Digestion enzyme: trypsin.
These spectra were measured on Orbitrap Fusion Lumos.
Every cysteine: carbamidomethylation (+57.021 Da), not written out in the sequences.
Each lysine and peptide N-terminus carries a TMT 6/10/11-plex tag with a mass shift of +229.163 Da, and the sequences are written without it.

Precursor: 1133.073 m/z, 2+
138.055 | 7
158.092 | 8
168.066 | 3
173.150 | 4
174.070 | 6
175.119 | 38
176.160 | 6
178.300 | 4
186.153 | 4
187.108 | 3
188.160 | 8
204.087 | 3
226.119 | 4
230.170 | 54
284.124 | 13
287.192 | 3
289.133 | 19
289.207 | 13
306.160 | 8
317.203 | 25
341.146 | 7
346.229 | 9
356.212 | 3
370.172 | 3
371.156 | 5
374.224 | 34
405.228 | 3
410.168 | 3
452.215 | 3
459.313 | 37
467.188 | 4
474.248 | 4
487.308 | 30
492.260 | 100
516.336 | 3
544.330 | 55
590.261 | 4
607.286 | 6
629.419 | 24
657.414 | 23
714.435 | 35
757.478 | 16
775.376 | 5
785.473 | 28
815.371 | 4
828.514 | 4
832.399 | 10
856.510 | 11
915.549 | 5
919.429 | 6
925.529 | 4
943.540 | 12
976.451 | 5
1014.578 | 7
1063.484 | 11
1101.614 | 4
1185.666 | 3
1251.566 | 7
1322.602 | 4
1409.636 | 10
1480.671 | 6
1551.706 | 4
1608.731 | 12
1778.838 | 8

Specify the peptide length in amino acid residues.
Peptide length = 23 residues.

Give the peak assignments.
mz,ion
175.12,y1+ +R
306.16,y2+ +M
405.23,y3+ +V
492.26,y4+ +S
607.29,y5+ +D
775.38,y7+ +PA
832.40,y8+ +G
919.43,y9+ +S
976.45,y10+ +G
1063.48,y11+ +S
1251.57,y13+ +ST
1322.60,y14+ +A
1409.64,y15+ +S
1480.67,y16+ +A
1551.71,y17+ +A
1608.73,y18+ +G
1778.84,y20+ +GL
317.20,b1+ +S
374.22,b2+ +G
487.31,b3+ +L
544.33,b4+ +G
657.41,b5+ +L
714.44,b6+ +G
785.47,b7+ +A
856.51,b8+ +A
943.54,b9+ +S
1014.58,b10+ +A
1101.61,b11+ +S
158.09,y1-NH3+
289.13,y2-NH3+
474.25,y4-H2O+
590.26,y5-NH3+
815.37,y8-NH3+
356.21,b2-H2O+
925.53,b9-H2O+
289.21,a1+
346.23,a2+
459.31,a3+
516.34,a4+
629.42,a5+
757.48,a7+
828.51,a8+
915.55,a9+
187.11,SV internal
226.12,GPA internal
284.12,PAD internal
341.15,GPAD internal
371.16,PADS internal
230.17,cleaved tag

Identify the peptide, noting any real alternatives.
SGLGLGAASASTSGSGPADSVMR (99%)

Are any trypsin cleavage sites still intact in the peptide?
Missed cleavages: none.

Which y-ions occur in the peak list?
y1, y2, y3, y4, y5, y7, y8, y9, y10, y11, y13, y14, y15, y16, y17, y18 and y20.

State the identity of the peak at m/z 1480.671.
The peak at m/z 1480.671 is y16+: the last 16 residues (ASASTSGSGPADSVMR), charge 1+.